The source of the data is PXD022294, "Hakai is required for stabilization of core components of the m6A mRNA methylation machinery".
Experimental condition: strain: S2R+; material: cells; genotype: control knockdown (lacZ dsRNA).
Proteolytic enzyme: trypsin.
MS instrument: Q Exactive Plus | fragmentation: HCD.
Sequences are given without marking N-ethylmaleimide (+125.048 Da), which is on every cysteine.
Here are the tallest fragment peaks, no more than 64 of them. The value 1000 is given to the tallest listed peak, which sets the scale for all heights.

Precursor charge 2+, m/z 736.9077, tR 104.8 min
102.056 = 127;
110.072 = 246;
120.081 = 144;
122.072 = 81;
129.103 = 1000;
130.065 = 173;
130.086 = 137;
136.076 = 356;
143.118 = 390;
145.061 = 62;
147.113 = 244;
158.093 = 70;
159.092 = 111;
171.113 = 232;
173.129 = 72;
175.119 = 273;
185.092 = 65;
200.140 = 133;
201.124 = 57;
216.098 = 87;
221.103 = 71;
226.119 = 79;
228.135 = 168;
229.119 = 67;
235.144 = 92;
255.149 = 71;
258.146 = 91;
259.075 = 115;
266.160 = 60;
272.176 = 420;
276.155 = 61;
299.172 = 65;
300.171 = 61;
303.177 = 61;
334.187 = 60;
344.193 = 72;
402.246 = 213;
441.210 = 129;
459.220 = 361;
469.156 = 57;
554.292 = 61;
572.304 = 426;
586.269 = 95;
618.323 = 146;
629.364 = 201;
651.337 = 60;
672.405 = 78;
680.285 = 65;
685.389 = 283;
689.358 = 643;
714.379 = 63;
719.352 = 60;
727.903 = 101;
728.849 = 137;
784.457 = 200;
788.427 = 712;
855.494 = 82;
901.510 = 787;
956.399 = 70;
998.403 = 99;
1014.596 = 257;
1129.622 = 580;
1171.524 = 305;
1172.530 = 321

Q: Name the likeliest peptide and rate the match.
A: SGAKDILVATDVAGR, 99%

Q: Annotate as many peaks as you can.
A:
internal VA-CO: 143.118
b2: 145.061
y1-NH3: 158.093
internal VA: 171.113
y1: 175.119
internal AK: 200.140
internal DI-CO: 201.124
b3: 216.098
internal VAG: 228.135
internal DI: 229.119
y3: 303.177
b4: 344.193
y4: 402.246
b5-H2O: 441.210
b5: 459.220
b6-H2O: 554.292
b6: 572.304
y6: 618.323
y12 2+: 629.364
b7: 685.389
y7: 689.358
parent-H2O 2+: 727.903
b8: 784.457
y8: 788.427
b9: 855.494
y9: 901.510
y10: 1014.596
y11: 1129.622

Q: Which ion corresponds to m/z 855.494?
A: The signal at m/z 855.494 is annotated b9: the first 9 residues (SGAKDILVA), charge 1+.